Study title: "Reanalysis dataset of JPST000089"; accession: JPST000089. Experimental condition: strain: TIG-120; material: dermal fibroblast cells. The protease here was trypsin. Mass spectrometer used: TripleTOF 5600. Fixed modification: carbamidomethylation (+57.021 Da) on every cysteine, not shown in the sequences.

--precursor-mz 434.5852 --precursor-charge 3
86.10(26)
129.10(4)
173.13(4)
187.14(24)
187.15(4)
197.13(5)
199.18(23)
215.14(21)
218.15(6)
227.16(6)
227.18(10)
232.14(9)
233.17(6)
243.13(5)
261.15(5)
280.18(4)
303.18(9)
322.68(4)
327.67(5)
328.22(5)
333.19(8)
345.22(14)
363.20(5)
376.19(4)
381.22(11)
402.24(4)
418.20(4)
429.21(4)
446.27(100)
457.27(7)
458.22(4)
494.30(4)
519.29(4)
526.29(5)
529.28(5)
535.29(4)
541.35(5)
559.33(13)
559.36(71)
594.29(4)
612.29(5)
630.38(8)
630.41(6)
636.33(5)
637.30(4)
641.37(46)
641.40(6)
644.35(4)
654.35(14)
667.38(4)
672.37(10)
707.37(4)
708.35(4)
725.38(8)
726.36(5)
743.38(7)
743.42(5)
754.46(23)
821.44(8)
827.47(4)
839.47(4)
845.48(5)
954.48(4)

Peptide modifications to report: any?
No, none to report.

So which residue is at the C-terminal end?
Arginine (R)

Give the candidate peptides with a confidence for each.
1. TLLENTAITIGR, 99%

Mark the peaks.
y2 (232.14); y3 (345.22); y4 (446.27); y5 (559.36); y5^2 (280.18); y6 (630.38); y8 (845.48); b2 (215.14); b3 (328.22); b4 (457.27); b7 (743.38); y5-H2O (541.35); y8-H2O (827.47); y10-H2O^2 (535.29); b2-H2O (197.13); b6-H2O (654.35); b7-H2O (725.38); b7-NH3 (726.36); a2 (187.14); int LENT (458.22); imm(L/I) (86.10)

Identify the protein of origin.
Transportin-1 (TNPO1, Q92973), residues 774 to 785.

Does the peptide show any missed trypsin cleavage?
None present.

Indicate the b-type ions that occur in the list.
b2, b3, b4 and b7.